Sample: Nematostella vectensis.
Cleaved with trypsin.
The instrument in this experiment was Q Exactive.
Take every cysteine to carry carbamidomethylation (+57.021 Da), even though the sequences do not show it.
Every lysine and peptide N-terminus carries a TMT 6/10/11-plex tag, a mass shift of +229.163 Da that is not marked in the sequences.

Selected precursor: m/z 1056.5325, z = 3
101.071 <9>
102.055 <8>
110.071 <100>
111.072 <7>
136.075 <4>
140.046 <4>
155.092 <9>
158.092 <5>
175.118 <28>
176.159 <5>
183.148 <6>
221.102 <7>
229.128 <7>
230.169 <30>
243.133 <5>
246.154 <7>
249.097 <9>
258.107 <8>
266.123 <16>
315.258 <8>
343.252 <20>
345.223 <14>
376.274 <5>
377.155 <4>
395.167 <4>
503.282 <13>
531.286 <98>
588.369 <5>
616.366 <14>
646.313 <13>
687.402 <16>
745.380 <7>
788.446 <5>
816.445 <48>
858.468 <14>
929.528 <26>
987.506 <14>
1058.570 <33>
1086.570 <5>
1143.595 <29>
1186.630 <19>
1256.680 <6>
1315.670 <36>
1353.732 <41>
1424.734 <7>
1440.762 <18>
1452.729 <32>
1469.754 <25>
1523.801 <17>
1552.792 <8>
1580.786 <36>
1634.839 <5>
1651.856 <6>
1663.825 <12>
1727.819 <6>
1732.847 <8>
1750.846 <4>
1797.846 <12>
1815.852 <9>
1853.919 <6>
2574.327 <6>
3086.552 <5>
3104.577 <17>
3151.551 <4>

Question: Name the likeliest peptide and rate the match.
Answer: LCLAELEQEHQM[Oxidation]SPIGVELVDGEVAR [secure, 99%]

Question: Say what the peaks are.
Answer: {"175.118": "y1", "246.154": "y2", "345.223": "y3", "531.286": "y5", "646.313": "y6", "745.380": "y7", "858.468": "y8", "987.506": "y9", "1086.570": "y10", "1143.595": "y11", "1256.680": "y12", "1353.732": "y13", "1440.762": "y14", "343.252": "b1", "503.282": "b2", "616.366": "b3", "687.402": "b4", "816.445": "b5", "929.528": "b6", "1058.570": "b7", "1186.630": "b8", "1315.670": "b9", "1452.729": "b10", "1580.786": "b11", "1727.819": "b12", "158.092": "y1-17", "229.128": "y2-17", "1523.801": "y15-64", "1651.856": "y16-64", "1663.825": "b12-64", "1750.846": "b13-64", "315.258": "a1", "588.369": "a3", "788.446": "a5", "1424.734": "a10", "1552.792": "a11", "243.133": "int EL", "258.107": "int EQ", "266.123": "int HQ", "377.155": "int QEH-18", "395.167": "int QEH", "101.071": "Q immonium", "102.055": "E immonium", "110.071": "H immonium", "230.169": "intact tag"}